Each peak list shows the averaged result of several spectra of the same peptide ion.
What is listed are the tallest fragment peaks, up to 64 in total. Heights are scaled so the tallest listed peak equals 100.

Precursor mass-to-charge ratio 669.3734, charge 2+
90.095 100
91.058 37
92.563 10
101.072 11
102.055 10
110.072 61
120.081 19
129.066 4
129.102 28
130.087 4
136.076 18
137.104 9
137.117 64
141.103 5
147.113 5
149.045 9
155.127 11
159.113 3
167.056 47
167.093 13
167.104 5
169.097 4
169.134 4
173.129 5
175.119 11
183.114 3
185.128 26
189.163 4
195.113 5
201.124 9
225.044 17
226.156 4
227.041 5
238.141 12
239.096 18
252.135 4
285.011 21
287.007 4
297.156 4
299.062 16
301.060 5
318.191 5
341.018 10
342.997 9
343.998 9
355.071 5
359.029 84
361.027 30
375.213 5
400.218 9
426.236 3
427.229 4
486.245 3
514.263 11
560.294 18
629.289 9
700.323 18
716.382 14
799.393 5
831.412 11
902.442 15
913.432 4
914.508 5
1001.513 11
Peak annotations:
155.127 y(1)
318.191 y(2)
375.213 y(3)
560.294 y(5)
716.382 y(7)
831.412 y(8)
902.442 y(9)
1001.513 y(10)
137.117 y(1)-H2O
486.245 y(4)-NH3
101.072 Q immonium
136.076 Y immonium
Putative peptide: K[Label:13C(6)15N(2)]TVVADGVGQGYK[Label:13C(6)15N(2)] (fairly high)
Modifications: a heavy SILAC label on K1 and a heavy SILAC label on K13 | Molecular formula: C46[13C]12H96N12[15N]4O19 | Calculated monoisotopic mass: 1336.7322 Da | Share of listed intensity explained: 20% | Cleavages seen: 8 of 12 | Organism: Escherichia coli | Residues whose order the peaks leave open: K1-V3, G7-V8, G9-Q10

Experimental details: The sample was sourced from Escherichia coli. Fragmentation was carried out by HCD.